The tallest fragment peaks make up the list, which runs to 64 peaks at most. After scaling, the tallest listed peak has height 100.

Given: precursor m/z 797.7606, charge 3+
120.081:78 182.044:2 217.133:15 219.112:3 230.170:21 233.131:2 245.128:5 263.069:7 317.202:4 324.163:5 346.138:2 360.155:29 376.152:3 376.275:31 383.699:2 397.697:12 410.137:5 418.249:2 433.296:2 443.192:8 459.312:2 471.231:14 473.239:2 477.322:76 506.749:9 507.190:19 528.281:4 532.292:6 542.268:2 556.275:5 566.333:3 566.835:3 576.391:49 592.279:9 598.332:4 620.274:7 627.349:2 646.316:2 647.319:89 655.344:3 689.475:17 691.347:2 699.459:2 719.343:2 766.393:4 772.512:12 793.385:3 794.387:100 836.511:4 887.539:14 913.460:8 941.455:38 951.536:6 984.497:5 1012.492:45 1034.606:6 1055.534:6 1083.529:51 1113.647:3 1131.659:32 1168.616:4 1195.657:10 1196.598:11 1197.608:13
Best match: (+229.16)-STNDFFAALPFDM(+15.99)LVTK(+229.16) - confident, 99%
Modifications: a TMT 6/10/11-plex tag on the N-terminus, oxidation on M13 and a TMT 6/10/11-plex tag on K17
Formula: C105[13C]8H173N21[15N]2O31S
Precursor mass error: +0.1 ppm
Share of listed intensity explained: 87%
Backbone bonds with an ion: 15 of 16
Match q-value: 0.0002
Protein match: RH24258p (Jhbp14, Q8SXF9)
Protein positions: 245-261
Neutral mass: 2390.260 Da
Residues whose order the peaks leave open: P10-F11
Matched peaks: imm F 120.081; PF-CO internal 217.133; FA internal 219.112; tag ion 230.170; PF internal 245.128; DM(+15.99) internal 263.069; b1 317.202; PFD internal 360.155; DM(+15.99)L internal 376.152; y1 376.275; FDM(+15.99) internal 410.137; b2 418.249; y2-H2O 459.312; LPFD internal 473.239; y2 477.322; PFDM(+15.99) internal 507.190; b3 532.292; y8-CH4SO 2+ 566.333; y8-CH4SO 2+ isotope 566.835; y3 576.391; y8 2+ 598.332; PFDM(+15.99)L internal 620.274; b4 647.319; y4 689.475; PFDM(+15.99)LV internal 719.343; a5 766.393; y5-CH4SO 772.512; b5 794.387; y5 836.511; y6-CH4SO 887.539; a6 913.460; b6 941.455; y6 951.536; a7 984.497; b7 1012.492; y7-CH4SO 1034.606; a8 1055.534; b8 1083.529; y8-CH4SO 1131.659; y8 1195.657

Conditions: Organism(s): Drosophila melanogaster. The study asks how the skeletal muscle proteome of Drosophila changes with age, as part of work on the ubiquitin-conjugating enzyme UBE2D/eff in proteostasis. Thoraces from young (1-week) and old (8-week) male w1118 flies (5 biological replicates each) were TMT-labelled, pooled and fractionated, so every run holds all samples. The sample: run type: fraction series; strain: w1118; material: thorax (skeletal muscle), male; mixed conditions: age 1 week and 8 weeks; fraction: 10. Digested with trypsin. Note that the data were acquired on Orbitrap Fusion with HCD fragmentation.